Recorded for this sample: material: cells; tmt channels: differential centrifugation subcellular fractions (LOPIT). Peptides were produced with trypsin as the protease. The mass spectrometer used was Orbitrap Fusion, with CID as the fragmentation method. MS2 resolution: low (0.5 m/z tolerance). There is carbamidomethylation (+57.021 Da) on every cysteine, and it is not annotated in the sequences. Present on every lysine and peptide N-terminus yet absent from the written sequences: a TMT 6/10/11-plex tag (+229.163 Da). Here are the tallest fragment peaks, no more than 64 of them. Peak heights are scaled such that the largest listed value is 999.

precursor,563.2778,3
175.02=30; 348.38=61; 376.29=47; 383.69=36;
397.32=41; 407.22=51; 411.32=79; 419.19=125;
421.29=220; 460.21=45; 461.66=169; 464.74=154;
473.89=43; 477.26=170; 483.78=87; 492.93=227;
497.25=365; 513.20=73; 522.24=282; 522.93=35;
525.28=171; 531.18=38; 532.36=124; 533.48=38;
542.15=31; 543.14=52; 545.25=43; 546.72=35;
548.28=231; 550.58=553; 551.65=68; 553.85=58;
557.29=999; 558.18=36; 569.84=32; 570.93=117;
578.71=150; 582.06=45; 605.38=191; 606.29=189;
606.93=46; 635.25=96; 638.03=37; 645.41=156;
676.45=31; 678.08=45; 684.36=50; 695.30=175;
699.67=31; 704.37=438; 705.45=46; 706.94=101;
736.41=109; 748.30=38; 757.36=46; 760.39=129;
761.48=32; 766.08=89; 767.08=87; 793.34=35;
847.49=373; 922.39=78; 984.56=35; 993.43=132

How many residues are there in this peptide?
Residues: 13.

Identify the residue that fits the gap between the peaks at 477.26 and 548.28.
The difference is 71.02, which corresponds to alanine (A), residue mass 71.04.

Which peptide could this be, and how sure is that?
MIMMGEAFANSTR
Posterior probability: 99%

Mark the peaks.
477.26 [y4+], 548.28 [y5+], 695.30 [y6+], 348.38 [y6++], 383.69 [y7++], 605.38 [b3+], 736.41 [b4+], 793.34 [b5+], 922.39 [b6+], 461.66 [b6++], 993.43 [b7+], 497.25 [b7++], 570.93 [b8++], 706.94 [b11++], 757.36 [b12++], 460.21 [y4-NH3+], 557.29 [parent-H2O+++]

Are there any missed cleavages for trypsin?
No, none.

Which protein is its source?
Translation initiation factor eIF2B subunit alpha (PAPYR_1308, A0ABQ8USM2), residues 97 to 109.

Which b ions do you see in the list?
b3, b4, b5, b6, b7, b8, b11 and b12.